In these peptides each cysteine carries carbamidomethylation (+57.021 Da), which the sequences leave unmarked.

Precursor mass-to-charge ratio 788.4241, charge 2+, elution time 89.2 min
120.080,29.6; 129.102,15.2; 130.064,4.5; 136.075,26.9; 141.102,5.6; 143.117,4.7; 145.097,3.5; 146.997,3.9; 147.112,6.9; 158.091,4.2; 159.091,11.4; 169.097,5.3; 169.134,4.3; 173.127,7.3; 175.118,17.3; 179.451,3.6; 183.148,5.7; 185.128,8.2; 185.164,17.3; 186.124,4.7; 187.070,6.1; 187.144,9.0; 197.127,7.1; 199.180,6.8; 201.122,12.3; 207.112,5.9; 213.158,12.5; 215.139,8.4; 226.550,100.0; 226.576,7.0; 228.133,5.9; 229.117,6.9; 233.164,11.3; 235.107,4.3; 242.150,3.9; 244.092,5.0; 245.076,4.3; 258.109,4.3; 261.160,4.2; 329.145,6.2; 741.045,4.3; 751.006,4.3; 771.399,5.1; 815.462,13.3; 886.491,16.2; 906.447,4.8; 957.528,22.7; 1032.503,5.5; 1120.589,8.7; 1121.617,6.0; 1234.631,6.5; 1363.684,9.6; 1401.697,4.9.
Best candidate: LVENYAAALDEVLR
Confidence: secure
PTMs: none | Elemental formula: C70H114N18O23 | Explained intensity: 29% | Precursor neutral mass: 1574.834 Da | Stretches of unproven order: L1-V2, A8-L13
Fragment assignments:
m/z 175.118: y(1)
m/z 815.462: y(7)
m/z 886.491: y(8)
m/z 957.528: y(9)
m/z 1120.589: y(10)
m/z 1234.631: y(11)
m/z 1363.684: y(12)
m/z 213.158: b(2)
m/z 158.091: y(1)-NH3
m/z 185.164: a(2)
m/z 136.075: imm Y

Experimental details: Recorded for this sample: material: tomb wall material. Proteins were cut into peptides with trypsin. Measured on Orbitrap Exploris 480.